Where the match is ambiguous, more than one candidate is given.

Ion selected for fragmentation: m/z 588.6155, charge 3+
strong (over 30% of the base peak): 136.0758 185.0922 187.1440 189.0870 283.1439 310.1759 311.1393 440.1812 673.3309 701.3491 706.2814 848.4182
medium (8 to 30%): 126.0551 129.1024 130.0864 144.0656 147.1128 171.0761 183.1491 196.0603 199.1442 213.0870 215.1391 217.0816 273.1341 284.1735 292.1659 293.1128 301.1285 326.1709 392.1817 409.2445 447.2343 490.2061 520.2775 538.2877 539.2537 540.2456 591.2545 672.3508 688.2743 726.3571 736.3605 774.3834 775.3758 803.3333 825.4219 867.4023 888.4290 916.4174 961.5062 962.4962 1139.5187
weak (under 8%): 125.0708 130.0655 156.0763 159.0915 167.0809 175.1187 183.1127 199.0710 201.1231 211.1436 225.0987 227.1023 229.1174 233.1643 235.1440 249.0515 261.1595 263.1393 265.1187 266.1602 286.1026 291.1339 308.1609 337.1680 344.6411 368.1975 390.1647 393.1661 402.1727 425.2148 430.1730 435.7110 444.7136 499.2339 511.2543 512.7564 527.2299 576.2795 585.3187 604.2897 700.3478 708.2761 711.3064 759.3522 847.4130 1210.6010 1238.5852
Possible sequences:
1. DTSMRDPIFYEVYK | almost certain, 99%
Modifications: none | Calculated mass: 1762.8236 Da | Explained intensity: 67% | Cleavages seen: 10 of 13 | Protein match: Larval serum protein 2 (Lsp2, Q24388) | Taxon: Drosophila melanogaster | Peptide ends: one end was not made by the enzyme
Peak assignments: 147.11 -> y1 +K | 310.18 -> y2 +Y | 409.24 -> y3 +V | 538.29 -> y4 +E | 701.35 -> y5 +Y | 848.42 -> y6 +F | 961.51 -> y7 +I | 774.38 -> y12^2+ | 217.08 -> b2 +DT | 591.25 -> b5 +SMR | 706.28 -> b6 +D | 803.33 -> b7 +P | 402.17 -> b7^2+ | 916.42 -> b8 +I | 129.10 -> y1-H2O | 130.09 -> y1-NH3 | 292.17 -> y2-H2O | 520.28 -> y4-H2O | 199.07 -> b2-H2O | 286.10 -> b3-H2O | 688.27 -> b6-H2O | 344.64 -> b6-H2O^2+ | 393.17 -> b7-H2O^2+ | 189.09 -> a2 | 888.43 -> a8 | 183.15 -> int. PI-CO | 185.09 -> int. DP-CO | 201.12 -> int. EV-CO | 211.14 -> int. PI | 213.09 -> int. DP | 229.12 -> int. EV | 233.16 -> int. IF-CO | 235.14 -> int. VY-CO | 261.16 -> int. IF | 263.14 -> int. VY | 265.12 -> int. YE-CO | 283.14 -> int. FY-CO | 293.11 -> int. YE | 311.14 -> int. FY | 326.17 -> int. DPI | 392.18 -> int. YEV | 440.18 -> int. FYE | 490.21 -> int. SMRD | 539.25 -> int. FYEV | 136.08 -> imm(Y)

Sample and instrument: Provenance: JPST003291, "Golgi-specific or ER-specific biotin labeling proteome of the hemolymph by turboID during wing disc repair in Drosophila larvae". The sample analysed here came from Drosophila melanogaster. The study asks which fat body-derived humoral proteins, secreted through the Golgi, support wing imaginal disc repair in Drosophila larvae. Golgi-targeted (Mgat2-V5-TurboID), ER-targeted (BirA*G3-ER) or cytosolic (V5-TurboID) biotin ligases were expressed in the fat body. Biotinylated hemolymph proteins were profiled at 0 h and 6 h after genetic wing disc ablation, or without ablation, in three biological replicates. Recorded for this sample: material: larval hemolymph; genotype: fat body Mgat2-V5-TurboID (Golgi-targeted); treatment: wing disc ablation. The sample was digested using trypsin. Precursors were fragmented using HCD; instrument: Q Exactive.